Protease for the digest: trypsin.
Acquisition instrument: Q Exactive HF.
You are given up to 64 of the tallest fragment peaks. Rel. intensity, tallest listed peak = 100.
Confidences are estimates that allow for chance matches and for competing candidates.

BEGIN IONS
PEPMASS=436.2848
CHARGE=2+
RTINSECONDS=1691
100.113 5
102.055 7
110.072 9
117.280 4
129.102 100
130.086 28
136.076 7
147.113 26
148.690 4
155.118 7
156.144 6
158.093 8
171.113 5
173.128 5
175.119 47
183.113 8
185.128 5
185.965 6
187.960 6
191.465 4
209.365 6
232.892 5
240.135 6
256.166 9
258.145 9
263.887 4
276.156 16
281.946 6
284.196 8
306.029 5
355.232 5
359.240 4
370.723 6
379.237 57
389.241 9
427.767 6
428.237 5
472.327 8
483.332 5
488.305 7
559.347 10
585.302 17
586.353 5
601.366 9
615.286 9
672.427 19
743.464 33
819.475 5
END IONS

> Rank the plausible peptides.
1. KALAVLEK: 0.99

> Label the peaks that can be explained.
- y1-H2O, 129.10
- y7, 743.46
- y1-NH3, 130.09
- y1, 147.11
- y6, 672.43
- y2, 276.16
- y5, 559.35
- internal ALA, 256.17
- y2-H2O, 258.15
- y3, 389.24
- internal LAV, 284.20
- b2-NH3, 183.11
- y4, 488.31
- imm(E), 102.06
- prec-NH3²⁺, 427.77
- b5, 483.33
- internal ALAV, 355.23

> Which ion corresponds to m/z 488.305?
Peak at m/z 488.305, assigned y4: the last 4 residues (VLEK), charge 1+.